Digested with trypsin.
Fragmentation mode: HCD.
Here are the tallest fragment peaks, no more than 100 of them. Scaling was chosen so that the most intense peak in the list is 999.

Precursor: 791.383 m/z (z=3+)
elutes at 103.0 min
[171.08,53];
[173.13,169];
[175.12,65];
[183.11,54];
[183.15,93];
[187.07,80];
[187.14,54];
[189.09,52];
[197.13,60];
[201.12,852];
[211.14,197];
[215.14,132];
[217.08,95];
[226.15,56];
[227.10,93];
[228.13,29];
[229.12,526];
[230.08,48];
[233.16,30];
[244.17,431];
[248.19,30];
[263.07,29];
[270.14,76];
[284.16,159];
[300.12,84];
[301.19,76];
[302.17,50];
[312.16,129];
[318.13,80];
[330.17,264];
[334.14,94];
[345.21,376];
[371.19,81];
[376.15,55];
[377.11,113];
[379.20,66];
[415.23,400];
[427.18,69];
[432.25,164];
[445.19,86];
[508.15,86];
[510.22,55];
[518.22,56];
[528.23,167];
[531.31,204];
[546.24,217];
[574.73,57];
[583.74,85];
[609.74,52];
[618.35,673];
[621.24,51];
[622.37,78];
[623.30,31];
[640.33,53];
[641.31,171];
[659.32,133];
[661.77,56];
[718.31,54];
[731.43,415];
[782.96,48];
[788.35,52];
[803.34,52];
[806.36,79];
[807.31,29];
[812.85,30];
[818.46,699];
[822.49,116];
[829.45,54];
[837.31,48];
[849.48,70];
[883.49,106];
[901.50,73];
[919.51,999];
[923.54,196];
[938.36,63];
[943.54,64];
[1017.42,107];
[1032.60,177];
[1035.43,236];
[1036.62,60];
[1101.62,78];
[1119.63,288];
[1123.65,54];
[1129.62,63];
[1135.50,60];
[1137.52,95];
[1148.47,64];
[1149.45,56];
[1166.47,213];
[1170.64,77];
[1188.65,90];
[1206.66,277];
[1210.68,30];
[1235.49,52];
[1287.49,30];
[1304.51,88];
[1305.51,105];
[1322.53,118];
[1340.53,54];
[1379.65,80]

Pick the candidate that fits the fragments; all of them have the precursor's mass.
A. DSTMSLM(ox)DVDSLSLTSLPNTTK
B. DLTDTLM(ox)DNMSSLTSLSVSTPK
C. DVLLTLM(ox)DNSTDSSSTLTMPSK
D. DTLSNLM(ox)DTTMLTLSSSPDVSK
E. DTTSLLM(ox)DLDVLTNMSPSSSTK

Choice B, DLTDTLM(ox)DNMSSLTSLSVSTPK.

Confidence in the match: 99%
Annotated peaks:
| m/z | ion |
|---|---|
| 919.51 | y9 |
| 201.12 | a2 |
| 818.46 | y8 |
| 618.35 | y6 |
| 229.12 | b2 |
| 244.17 | y2 |
| 731.43 | y7 |
| 345.21 | y3 |
| 1119.63 | y11 |
| 1206.66 | y12 |
| 330.17 | b3 |
| 1035.43 | b9 |
| 546.24 | b5 |
| 1166.47 | b10 |
| 531.31 | y5 |
| 1032.60 | y10 |
| 641.31 | b6-H2O |
| 528.23 | b5-H2O |
| 432.25 | y4 |
| 659.32 | b6 |
| 215.14 | LT internal |
| 312.16 | b3-H2O |
| 1322.53 | b12-H2O |
| 377.11 | M(ox)DN internal |
| 1017.42 | b9-H2O |
| 217.08 | TD internal |
| 1188.65 | y12-H2O |
| 508.15 | M(ox)DNM internal |
| 445.19 | b4 |
| 300.12 | TDT-H2O internal |
| 318.13 | TDT internal |
| 806.36 | b7 |
| 1101.62 | y11-H2O |
| 901.50 | y9-H2O |
| 427.18 | b4-H2O |
| 1148.47 | b10-H2O |
| 197.13 | LT-H2O internal |
| 226.15 | y2-H2O |
| 376.15 | LM(ox)D internal |
| 187.14 | LT-CO internal |
| 1340.53 | b12 |
| 171.08 | TS-H2O internal |
| 788.35 | b7-H2O |
| 1235.49 | b11-H2O |
| 189.09 | TS internal |
| 302.17 | a3 |
| 230.08 | DN internal |
| 263.07 | M(ox)D internal |